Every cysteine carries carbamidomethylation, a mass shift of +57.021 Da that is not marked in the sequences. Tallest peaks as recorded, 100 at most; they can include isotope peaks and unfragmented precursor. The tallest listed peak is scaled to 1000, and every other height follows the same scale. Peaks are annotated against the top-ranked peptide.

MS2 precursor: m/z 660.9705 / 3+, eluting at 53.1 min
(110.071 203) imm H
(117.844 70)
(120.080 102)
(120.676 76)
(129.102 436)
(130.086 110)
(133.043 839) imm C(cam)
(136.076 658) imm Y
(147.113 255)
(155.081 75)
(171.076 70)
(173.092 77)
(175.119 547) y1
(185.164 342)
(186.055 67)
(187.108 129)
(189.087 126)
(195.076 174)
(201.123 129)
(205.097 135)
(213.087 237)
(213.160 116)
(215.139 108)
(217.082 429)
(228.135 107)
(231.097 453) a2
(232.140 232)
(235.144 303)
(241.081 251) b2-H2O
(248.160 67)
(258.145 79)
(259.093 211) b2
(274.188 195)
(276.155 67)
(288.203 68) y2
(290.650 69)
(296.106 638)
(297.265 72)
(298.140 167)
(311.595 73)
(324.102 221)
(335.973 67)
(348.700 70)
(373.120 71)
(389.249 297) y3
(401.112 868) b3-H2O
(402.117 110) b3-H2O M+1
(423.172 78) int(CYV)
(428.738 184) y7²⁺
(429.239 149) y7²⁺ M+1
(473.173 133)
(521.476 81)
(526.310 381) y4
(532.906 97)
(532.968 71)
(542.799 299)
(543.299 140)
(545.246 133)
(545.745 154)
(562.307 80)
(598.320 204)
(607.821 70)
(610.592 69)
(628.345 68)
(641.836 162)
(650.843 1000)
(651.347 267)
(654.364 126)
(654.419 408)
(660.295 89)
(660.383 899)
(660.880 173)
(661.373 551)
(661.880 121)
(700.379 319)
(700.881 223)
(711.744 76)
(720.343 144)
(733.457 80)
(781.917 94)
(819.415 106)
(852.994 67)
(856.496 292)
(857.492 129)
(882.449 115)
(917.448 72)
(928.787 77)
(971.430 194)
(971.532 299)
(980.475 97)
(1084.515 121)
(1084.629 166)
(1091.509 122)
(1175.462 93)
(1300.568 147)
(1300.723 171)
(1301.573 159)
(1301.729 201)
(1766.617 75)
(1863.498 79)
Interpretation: EECYVSELDSDKHTIR (good)
Modifications: only the fixed ones
Chemical formula: C82H129N23O32S
Calculated monoisotopic mass: 1979.8895 Da
Precursor error: +0.1 ppm
Explained intensity: 26%
Protein: Filamin-C (FLNC, Q14315)
Location: 2452-2467
Observed mass: 1979.890 Da
Order not shown by the fragments: C3-D9, S10-K12

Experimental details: Origin (species): Homo sapiens. Sample conditions: clinical group: histologically normal; time: adult; material: colon; extract: SDS-PAGE gel protein fractionation; method: gel fractionation, LTQ Orbitrap Elite; fraction: 07. Fragmentation mode: HCD.